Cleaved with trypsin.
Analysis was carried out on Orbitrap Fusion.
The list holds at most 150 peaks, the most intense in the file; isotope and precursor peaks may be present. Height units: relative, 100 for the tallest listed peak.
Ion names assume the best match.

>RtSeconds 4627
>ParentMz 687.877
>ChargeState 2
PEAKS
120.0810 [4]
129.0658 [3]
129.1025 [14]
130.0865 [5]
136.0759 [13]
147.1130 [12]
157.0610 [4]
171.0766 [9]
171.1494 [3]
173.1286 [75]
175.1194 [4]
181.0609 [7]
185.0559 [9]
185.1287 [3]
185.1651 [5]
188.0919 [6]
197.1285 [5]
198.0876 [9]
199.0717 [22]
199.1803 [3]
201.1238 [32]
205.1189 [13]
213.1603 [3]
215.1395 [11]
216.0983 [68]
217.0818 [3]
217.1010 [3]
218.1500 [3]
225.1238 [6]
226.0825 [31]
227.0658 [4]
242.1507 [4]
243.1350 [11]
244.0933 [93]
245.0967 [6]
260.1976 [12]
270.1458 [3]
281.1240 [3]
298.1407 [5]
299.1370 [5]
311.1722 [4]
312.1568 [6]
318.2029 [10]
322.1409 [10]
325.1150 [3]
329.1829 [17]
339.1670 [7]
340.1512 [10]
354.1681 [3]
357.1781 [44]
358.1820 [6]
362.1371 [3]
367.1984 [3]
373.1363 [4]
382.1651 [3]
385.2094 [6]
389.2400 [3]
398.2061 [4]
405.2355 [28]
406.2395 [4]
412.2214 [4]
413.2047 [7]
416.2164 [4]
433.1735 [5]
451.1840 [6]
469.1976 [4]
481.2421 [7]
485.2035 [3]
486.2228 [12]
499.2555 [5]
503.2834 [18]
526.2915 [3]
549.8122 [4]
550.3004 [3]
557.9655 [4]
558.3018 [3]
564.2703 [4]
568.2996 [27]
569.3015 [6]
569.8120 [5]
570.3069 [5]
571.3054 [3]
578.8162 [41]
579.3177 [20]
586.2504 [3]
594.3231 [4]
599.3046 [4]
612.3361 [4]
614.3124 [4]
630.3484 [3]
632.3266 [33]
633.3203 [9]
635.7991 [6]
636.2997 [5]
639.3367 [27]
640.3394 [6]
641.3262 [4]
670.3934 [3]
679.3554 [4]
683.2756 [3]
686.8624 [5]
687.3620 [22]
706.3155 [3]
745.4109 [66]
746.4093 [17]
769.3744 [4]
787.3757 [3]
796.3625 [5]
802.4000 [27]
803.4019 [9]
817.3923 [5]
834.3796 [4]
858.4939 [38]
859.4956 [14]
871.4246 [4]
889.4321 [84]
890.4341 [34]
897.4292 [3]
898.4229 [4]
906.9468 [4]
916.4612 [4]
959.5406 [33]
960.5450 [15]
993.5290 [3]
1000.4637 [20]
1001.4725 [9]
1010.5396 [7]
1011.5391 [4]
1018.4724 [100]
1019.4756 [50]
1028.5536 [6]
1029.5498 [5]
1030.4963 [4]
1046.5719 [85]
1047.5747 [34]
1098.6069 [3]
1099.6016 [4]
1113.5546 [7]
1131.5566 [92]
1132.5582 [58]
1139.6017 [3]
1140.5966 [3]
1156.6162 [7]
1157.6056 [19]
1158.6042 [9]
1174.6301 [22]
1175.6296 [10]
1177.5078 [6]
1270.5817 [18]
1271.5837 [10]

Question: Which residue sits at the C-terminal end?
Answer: Lysine [K].

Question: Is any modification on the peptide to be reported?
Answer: None.

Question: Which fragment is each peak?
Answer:
147.1130	y1 +K
260.1976	y2 +L
389.2400	y3 +E
503.2834	y4 +N
632.3266	y5 +E
745.4109	y6 +L
858.4939	y7 +I
959.5406	y8 +T
1046.5719	y9 +S
1174.6301	y10 +Q
201.1238	b2 +SL
329.1829	b3 +Q
416.2164	b4 +S
630.3484	b6 +TI
129.1025	y1-H2O
130.0865	y1-NH3
614.3124	y5-H2O
1156.6162	y10-H2O
1157.6056	y10-NH3
578.8162	y10-H2O^2
311.1722	b3-H2O
312.1568	b3-NH3
398.2061	b4-H2O
499.2555	b5-H2O
612.3361	b6-H2O
173.1286	a2
339.1670	internal LEN-H2O
357.1781	internal LEN
373.1363	internal ENE
486.2228	internal LENE
358.1820	internal LEN iso1
579.3177	y10-H2O^2 iso1
633.3203	y5 iso1
746.4093	y6 iso1
859.4956	y7 iso1
960.5450	y8 iso1
1047.5747	y9 iso1
1158.6042	y10-NH3 iso1
1175.6296	y10 iso1

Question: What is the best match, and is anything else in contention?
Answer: SLQSTILENELK - high, 99%

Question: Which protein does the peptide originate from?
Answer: Nik-related protein kinase (Nrk, Q9R0G8), residues 1397 to 1408.

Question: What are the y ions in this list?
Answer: y1, y2, y3, y4, y5, y6, y7, y8, y9 and y10.

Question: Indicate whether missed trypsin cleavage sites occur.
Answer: Count: 0.